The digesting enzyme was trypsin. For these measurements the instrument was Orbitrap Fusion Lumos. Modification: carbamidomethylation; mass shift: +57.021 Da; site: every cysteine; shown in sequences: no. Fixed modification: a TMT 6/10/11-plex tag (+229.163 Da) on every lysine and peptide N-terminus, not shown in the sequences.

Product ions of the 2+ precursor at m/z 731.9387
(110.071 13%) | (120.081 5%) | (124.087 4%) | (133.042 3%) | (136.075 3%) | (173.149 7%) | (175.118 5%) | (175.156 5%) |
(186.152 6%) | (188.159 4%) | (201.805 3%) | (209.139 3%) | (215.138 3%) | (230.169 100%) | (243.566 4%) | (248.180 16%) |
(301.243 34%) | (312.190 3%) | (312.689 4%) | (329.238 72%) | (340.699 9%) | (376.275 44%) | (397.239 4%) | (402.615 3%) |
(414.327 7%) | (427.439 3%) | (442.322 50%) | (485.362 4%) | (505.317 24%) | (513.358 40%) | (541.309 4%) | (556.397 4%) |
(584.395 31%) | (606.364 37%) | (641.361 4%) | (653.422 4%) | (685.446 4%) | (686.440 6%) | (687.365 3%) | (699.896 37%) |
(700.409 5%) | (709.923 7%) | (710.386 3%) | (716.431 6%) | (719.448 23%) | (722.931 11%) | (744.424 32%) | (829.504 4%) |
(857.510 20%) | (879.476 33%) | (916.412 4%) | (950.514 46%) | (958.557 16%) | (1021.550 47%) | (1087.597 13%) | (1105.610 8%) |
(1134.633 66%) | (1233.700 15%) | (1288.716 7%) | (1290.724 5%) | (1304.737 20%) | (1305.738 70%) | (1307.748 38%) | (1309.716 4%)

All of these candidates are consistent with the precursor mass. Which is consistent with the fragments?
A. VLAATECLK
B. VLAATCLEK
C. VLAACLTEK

Answer: C
Match counts for b and y ions: 11 for A, 13 for B and 16 for C.

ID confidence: 0.99
Interpreted peaks: 230.169 intact tag; 329.238 b1; 1134.633 y8; 442.322 b2; 1021.550 y7; 950.514 y6; 376.275 y1; 513.358 b3; 606.364 y3; 301.243 a1; 879.476 y5; 744.424 b5; 584.395 b4; 505.317 y2; 719.448 y4; 857.510 b6; 958.557 b7; 1087.597 b8; 722.931 precursor-18(2+); 414.327 a2; 716.431 a5; 485.362 a3; 556.397 a4; 133.042 imm. C(cam); 215.138 int LT